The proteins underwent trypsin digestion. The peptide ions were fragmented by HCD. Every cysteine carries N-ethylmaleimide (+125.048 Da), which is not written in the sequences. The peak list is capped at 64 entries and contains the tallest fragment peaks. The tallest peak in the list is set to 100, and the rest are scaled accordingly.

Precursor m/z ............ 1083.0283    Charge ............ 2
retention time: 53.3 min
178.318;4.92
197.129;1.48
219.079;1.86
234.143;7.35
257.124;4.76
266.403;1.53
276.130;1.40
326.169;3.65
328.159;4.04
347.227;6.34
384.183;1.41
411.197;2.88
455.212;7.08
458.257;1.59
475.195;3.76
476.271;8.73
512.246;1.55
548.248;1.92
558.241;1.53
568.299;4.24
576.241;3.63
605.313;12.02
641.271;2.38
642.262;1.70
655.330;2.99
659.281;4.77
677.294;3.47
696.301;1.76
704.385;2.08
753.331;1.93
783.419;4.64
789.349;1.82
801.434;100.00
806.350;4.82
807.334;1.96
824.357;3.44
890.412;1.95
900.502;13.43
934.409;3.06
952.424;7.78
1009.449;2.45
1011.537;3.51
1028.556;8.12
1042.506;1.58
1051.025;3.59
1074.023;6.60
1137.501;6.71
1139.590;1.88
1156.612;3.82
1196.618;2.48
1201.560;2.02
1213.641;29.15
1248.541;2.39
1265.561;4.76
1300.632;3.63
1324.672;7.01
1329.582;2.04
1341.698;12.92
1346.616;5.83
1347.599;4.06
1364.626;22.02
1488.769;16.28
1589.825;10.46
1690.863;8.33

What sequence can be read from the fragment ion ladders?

The neutral mass is 2164.042 Da for the 2+ precursor at m/z 1083.0283.

y ladder from the C-terminus, baseline water + proton = 19.018:
y2 234.143: +215.125 = maybe K + S; order not shown
y3 347.227: +113.084 = L/I
y4 476.271: +129.044 = E
y5 605.313: +129.042 = E
y6 704.385: +99.072 = V
y7 801.434: +97.049 = P
y8 900.502: +99.068 = V
y9 1028.556: +128.054 = Q
y10 1156.612: +128.056 = Q
y11 1213.641: +57.029 = G
y12 1341.698: +128.057 = Q
y13 1488.769: +147.071 = F
y14 1589.825: +101.056 = T
y15 1690.863: +101.038 = T
The gap from the last y ion to the whole peptide (MH+) is 474.19, which corresponds to an unresolved gap

Reading the b ions from the N-terminus, with a proton (1.007) as the start:
b? 257.124: +256.117 = tentatively Q + Q
b? 328.159: +71.035 = A
b? 475.195: +147.036 = M(+15.99)
b? 576.241: +101.046 = T
b? 677.294: +101.053 = T
b? 824.357: +147.063 = F
b? 952.424: +128.067 = Q
b? 1009.449: +57.025 = G
b? 1137.501: +128.052 = Q
b? 1265.561: +128.060 = Q
b? 1364.626: +99.065 = V

Reading, N- to C-terminus: [256.117 Da]AM[Oxidation]TTFQGQQVPVEEL[215.125 Da] (unresolved stretches are given as masses). I and L are not distinguished.

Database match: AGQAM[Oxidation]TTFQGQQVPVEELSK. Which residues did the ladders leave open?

- AGQ: calculated 256.117, observed 256.117
- SK: calculated 215.127, observed 215.125
The peptide's calculated mass is 2164.047 Da.

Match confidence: very strong, 99%
Labelled peaks: 197.129 is VP internal, 219.079 is AM[Oxidation] internal, 234.143 is y(2), 257.124 is b(3), 326.169 is PVE internal, 328.159 is b(4), 347.227 is y(3), 411.197 is b(5)-CH4SO, 455.212 is PVEE internal, 458.257 is y(4)-H2O, 475.195 is b(5), 476.271 is y(4), 512.246 is b(6)-CH4SO, 548.248 is a(6), 558.241 is b(6)-H2O, 568.299 is PVEEL internal, 576.241 is b(6), 605.313 is y(5), 655.330 is PVEELS internal, 659.281 is b(7)-H2O, 677.294 is b(7), 704.385 is y(6), 783.419 is y(7)-H2O, 801.434 is y(7), 806.350 is b(8)-H2O, 807.334 is b(8)-NH3, 824.357 is b(8), 900.502 is y(8), 934.409 is b(9)-H2O, 952.424 is b(9), 1009.449 is b(10), 1011.537 is y(9)-NH3, 1028.556 is y(9), 1051.025 is prec-CH4SO++, 1074.023 is prec-H2O++, 1137.501 is b(11), 1139.590 is y(10)-NH3, 1156.612 is y(10), 1196.618 is y(11)-NH3, 1201.560 is b(12)-CH4SO, 1213.641 is y(11), 1248.541 is b(12)-NH3, 1265.561 is b(12), 1300.632 is b(13)-CH4SO, 1324.672 is y(12)-NH3, 1341.698 is y(12), 1346.616 is b(13)-H2O, 1347.599 is b(13)-NH3, 1364.626 is b(13), 1488.769 is y(13), 1589.825 is y(14), 1690.863 is y(15)